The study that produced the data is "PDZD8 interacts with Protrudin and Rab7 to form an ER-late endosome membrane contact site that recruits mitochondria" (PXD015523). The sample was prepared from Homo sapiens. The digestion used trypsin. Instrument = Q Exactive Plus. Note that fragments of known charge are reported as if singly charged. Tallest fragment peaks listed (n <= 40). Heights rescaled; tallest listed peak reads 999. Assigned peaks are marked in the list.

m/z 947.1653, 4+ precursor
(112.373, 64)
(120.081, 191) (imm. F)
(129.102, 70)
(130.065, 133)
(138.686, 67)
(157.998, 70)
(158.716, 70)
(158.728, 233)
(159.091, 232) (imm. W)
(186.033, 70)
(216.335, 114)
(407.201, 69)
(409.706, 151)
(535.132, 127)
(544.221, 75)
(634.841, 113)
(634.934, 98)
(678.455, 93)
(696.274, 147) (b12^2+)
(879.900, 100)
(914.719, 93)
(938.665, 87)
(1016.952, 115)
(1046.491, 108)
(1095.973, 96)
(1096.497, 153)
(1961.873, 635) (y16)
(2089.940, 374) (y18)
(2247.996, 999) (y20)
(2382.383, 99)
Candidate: GC(cam)NIKGEDESWDFGTGAGFYVDATEDPWKTNYR, 0.60
Measured neutral mass: 3784.632 Da